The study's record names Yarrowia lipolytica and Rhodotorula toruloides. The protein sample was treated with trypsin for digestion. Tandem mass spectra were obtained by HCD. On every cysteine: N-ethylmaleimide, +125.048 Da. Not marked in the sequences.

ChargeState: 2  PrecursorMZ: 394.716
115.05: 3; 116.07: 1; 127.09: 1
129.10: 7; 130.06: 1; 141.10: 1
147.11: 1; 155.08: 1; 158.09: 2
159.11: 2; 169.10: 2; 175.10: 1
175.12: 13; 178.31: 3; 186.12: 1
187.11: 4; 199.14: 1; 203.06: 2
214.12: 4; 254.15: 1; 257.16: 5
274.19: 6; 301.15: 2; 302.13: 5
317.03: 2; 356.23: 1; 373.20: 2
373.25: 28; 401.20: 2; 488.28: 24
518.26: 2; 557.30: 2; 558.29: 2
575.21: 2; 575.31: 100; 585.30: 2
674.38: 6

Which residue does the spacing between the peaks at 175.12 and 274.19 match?
It works out to 99.07, which fits valine (V) (residue mass 99.07).

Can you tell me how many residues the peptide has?
Residue count: 8.

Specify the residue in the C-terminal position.
That is arginine (R).

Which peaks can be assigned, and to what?
y1 +R (175.12) | y2 +V (274.19) | y3 +V (373.25) | y4 +D (488.28) | y5 +S (575.31) | y6 +V (674.38) | b2 +GG (115.05) | b3 +V (214.12) | b4 +S (301.15) | y1-NH3 (158.09) | y2-NH3 (257.16) | y3-NH3 (356.23) | y5-H2O (557.30) | y5-NH3 (558.29) | a3 (186.12) | int. VS-CO (159.11) | int. VS-H2O (169.10) | int. VS (187.11) | int. VV (199.14) | int. SD (203.06) | int. VSD (302.13) | int. VSDV (401.20)

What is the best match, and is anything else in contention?
GGVSDVVR
Certainty: 0.99